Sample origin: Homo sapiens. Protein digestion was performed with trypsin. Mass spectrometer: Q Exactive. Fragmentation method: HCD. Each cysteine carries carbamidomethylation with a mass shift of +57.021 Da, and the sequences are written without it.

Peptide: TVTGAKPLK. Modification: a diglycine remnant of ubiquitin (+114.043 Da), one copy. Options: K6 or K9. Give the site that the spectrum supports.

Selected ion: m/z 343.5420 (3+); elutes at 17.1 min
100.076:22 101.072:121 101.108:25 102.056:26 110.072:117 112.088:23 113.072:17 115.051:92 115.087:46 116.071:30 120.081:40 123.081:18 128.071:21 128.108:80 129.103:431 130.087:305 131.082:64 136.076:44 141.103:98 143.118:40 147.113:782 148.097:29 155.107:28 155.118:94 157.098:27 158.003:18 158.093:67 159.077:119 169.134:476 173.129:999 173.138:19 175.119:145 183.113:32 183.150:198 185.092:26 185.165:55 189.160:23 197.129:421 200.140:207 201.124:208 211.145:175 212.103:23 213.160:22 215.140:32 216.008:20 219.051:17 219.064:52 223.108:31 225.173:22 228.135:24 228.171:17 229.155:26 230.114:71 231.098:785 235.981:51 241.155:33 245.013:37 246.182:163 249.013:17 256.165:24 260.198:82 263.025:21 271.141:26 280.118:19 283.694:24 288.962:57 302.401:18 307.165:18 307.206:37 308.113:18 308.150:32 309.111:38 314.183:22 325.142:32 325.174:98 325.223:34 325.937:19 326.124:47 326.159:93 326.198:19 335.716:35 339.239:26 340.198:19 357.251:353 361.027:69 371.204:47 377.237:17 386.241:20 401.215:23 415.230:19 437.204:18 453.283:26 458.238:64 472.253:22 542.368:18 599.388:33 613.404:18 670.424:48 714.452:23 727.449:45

Putting the modification on K6 matches y1 at 147.113, y2 at 260.198 and y3 at 357.251; putting it on K9 does not. Site = K6; peptide = TVTGAK(gg)PLK.

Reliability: 99%
Explained peaks: imm(K) (101.108), y1-H2O (129.103), y1-NH3 (130.087), y1 (147.113), a2 (173.129), b2-H2O (183.113), b2 (201.124), internal-TGA-H2O (212.103), internal-TGA (230.114), y2 (260.198), y5 2+ (335.716), y3-H2O (339.239), y3 (357.251), internal-GAK(gg) (371.204), internal-K(gg)PL (453.283), internal-TGAK(gg) (472.253), y4 (599.388), y5 (670.424), y6 (727.449)